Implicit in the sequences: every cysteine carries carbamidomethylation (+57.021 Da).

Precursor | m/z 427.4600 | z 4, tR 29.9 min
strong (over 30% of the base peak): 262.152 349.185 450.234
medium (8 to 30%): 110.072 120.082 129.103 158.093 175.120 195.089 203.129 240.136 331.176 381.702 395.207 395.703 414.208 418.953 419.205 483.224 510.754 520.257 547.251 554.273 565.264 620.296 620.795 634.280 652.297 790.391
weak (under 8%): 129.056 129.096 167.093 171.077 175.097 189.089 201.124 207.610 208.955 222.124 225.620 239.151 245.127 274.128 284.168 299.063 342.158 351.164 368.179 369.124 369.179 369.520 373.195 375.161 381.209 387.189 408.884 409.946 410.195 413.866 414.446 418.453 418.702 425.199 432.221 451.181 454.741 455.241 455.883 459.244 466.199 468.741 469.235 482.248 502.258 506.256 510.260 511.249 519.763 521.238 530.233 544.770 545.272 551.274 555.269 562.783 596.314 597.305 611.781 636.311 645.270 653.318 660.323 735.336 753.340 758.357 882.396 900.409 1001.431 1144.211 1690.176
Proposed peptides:
* QKQ[Deamidated]NLGHFTSDTSSR	90%
* QKQN[Deamidated]LGHFTSDTSSR	5%
The fragments leave the site open.
Mods: deamidation on Q3
Molecular formula: C70H111N23O27
Monoisotopic mass: 1705.8020 Da
Mass error: +5.2 ppm
Intensity explained: 65%
Protein match: Tomoregulin-1 (TMEFF1, Q8IYR6)
Residues: 364-378
Order taken from the database: Q1-H7
Peak identities for the leading candidate: 175.120 is y1+; 262.152 is y2+; 349.185 is y3+; 175.097 is y3++; 450.234 is y4+; 225.620 is y4++; 565.264 is y5+; 652.297 is y6+; 753.340 is y7+; 900.409 is y8+; 158.093 is y1-NH3+; 245.127 is y2-NH3+; 331.176 is y3-H2O+; 432.221 is y4-H2O+; 547.251 is y5-H2O+; 274.128 is y5-H2O++; 634.280 is y6-H2O+; 735.336 is y7-H2O+; 882.396 is y8-H2O+; 239.151 is b2-H2O+; 240.136 is b2-NH3+; 369.179 is b3-NH3+; 483.224 is b4-NH3+; 596.314 is b5-NH3+; 790.391 is b7-NH3+; 395.207 is b7-H2O++; 395.703 is b7-NH3++; 468.741 is b8-H2O++; 469.235 is b8-NH3++; 519.763 is b9-NH3++; 562.783 is b10-H2O++; 620.296 is b11-H2O++; 620.795 is b11-NH3++; 167.093 is int GH-CO; 171.077 is int TS-H2O; 189.089 is int TS; 195.089 is int GH; 342.158 is int GHF; 455.241 is int LGHF; 110.072 is imm(H); 120.082 is imm(F)

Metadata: Sample origin: Homo sapiens. enzyme=trypsin. Ion dissociation was performed by HCD.